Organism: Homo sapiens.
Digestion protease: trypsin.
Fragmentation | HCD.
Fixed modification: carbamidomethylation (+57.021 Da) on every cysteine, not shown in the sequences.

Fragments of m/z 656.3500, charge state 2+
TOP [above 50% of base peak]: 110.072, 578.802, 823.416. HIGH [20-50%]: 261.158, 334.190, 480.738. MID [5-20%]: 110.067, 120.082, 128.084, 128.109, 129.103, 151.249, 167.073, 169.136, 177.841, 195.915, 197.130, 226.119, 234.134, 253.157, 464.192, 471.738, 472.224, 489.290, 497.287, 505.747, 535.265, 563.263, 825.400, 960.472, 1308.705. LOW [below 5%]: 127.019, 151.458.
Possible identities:
* (ac)-IPVHPNDHVNK | 0.99
Mods: acetylation on the N-terminus
Molecular formula: C58H90N18O17
Matched intensity: 81%
Protein match: Fumarate hydratase, mitochondrial (FH, P07954)
Protein's organism: Homo sapiens
Peak annotations:
- 261.16: y2
- 497.29: y4
- 823.42: y7
- 960.47: y8
- 480.74: y8²⁺
- 578.80: y10²⁺
- 253.16: b2
- 489.29: b4
- 129.10: y1-H2O
- 471.74: y8-H2O²⁺
- 472.22: y8-NH3²⁺
- 128.11: a1
- 169.14: internal PV-CO
- 197.13: internal PV
- 334.19: internal PVH
- 464.19: internal HPND
- 563.26: internal PNDHV
- 110.07: immonium H